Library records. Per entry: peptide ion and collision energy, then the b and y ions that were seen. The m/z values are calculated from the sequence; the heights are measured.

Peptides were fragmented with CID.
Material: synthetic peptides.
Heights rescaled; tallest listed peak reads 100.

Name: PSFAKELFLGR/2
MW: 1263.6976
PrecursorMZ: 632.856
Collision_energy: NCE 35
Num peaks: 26
185.092 2 b2
232.140 9 y2
330.671 1 b6^2
332.160 13 b3
345.224 11 y3
367.713 3 y6^2
403.198 23 b4
431.761 10 y7^2
467.279 11 y8^2
492.293 27 y4
517.289 3 b9^2
531.293 16 b5
540.814 60 y9^2
545.800 4 b10^2
584.330 66 y10^2
605.377 100 y5
660.335 4 b6
734.420 91 y6
773.419 13 b7
862.515 52 y7
920.488 8 b8
933.552 37 y8
1033.572 11 b9
1080.620 12 y9
1090.593 4 b10
1167.652 4 y10

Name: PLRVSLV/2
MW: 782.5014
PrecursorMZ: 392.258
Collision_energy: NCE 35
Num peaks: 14
118.086 12 y1
211.144 5 b2
231.170 12 y2
233.660 4 b4^2
277.176 11 b5^2
318.202 3 y3
333.719 62 b6^2
367.245 17 b3
417.271 3 y4
466.314 12 b4
553.346 28 b5
573.372 27 y5
666.430 100 b6
686.456 14 y6

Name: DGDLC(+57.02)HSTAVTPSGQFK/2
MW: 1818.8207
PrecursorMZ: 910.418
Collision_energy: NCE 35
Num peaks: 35
288.083 2 b3
294.181 4 y2
401.167 3 b4
479.261 6 y4
561.197 5 b5
561.793 1 y11^2
566.293 5 y5
579.248 1 b11^2
630.323 11 y12^2
663.346 100 y6
671.291 2 b13^2
698.256 22 b6
710.338 13 y13^2
763.831 1 b15^2
764.394 95 y7
766.880 41 y14^2
785.288 23 b7
824.393 8 y15^2
837.365 4 b16^2
852.904 87 y16^2
863.462 28 y8
886.336 14 b8
934.499 23 y9
957.373 24 b9
1035.547 34 y10
1056.442 72 b10
1122.579 56 y11
1157.489 33 b11
1254.542 1 b12
1259.638 31 y12
1341.574 2 b13
1398.595 2 b14
1419.669 7 y13
1526.654 8 b15
1673.722 4 b16

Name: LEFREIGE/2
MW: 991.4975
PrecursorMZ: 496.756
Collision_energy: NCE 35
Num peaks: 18
148.060 4 y1
205.082 31 y2
243.134 38 b2
318.166 4 y3
338.177 1 b5^2
375.693 1 y6^2
390.202 3 b3
394.719 2 b6^2
423.229 8 b7^2
440.214 12 y7^2
447.209 3 y4
546.303 5 b4
603.310 12 y5
675.346 9 b5
750.378 100 y6
788.430 72 b6
845.452 23 b7
879.421 8 y7

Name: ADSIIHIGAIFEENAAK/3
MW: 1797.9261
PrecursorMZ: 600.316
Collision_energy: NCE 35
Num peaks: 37
187.071 5 b2
218.150 2 y2
274.103 2 b3
289.187 2 y3
331.161 3 y6^2
387.187 4 b4
403.230 8 y4
404.222 1 b8^2
404.695 71 y7^2
439.740 10 b9^2
461.237 20 y8^2
496.756 48 y9^2
500.271 2 b5
525.267 2 y10^2
532.273 41 y5
569.816 19 b11^2
581.809 6 y11^2
634.338 16 b12^2
637.330 2 b6
650.338 12 y12^2
661.315 53 y6
698.859 10 b13^2
706.880 52 y13^2
750.414 1 b7
755.880 3 b14^2
763.422 13 y14^2
791.399 10 b15^2
807.436 100 b8
808.384 96 y7
826.918 16 b16^2
864.452 8 y16^2
878.473 25 b9
921.468 6 y8
991.557 27 b10
992.505 11 y9
1049.526 2 y10
1138.625 2 b11

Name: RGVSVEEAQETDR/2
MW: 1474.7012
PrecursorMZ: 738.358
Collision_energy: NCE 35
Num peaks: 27
290.146 3 y2
313.198 2 b3
379.196 1 b7^2
391.194 27 y3
400.230 4 b4
424.691 2 y7^2
499.299 7 b5
520.236 3 y4
543.265 3 b10^2
582.262 2 y10^2
593.789 1 b11^2
628.341 38 b6
631.797 5 y11^2
648.295 3 y5
719.332 39 y6
757.384 38 b7
828.421 18 b8
848.374 32 y7
956.480 22 b9
977.417 10 y8
1076.485 8 y9
1085.522 46 b10
1163.517 8 y10
1186.570 8 b11
1262.586 8 y11
1301.597 100 b12
1319.607 32 y12

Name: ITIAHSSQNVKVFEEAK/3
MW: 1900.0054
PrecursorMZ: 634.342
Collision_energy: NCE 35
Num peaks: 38
215.139 7 b2
218.150 16 y2
268.663 3 b5^2
328.223 5 b3
347.193 5 y3
355.695 3 b7^2
399.260 7 b4
419.725 2 b8^2
425.737 5 y7^2
475.271 8 y8^2
476.235 7 y4
476.746 5 b9^2
526.280 8 b10^2
532.293 13 y9^2
536.319 11 b5
590.328 26 b11^2
596.322 79 y10^2
623.304 64 y5
639.838 8 y11^2
683.354 54 y12^2
710.383 7 b7
713.396 3 b13^2
722.372 36 y6
751.884 54 y13^2
777.917 11 b14^2
787.402 69 y14^2
838.442 10 b8
842.439 56 b15^2
843.944 100 y15^2
850.467 25 y7
877.957 28 b16^2
894.468 25 y16^2
949.535 3 y8
952.485 8 b9
1051.553 30 b10
1063.578 3 y9
1179.648 2 b11
1278.669 3 y11

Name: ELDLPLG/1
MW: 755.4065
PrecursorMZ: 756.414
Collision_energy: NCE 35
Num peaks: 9
243.134 2 b2
286.176 100 y3
358.161 20 b3
399.260 12 y4
471.245 34 b4
514.287 3 y5
568.298 26 b5
627.371 4 y6
681.382 45 b6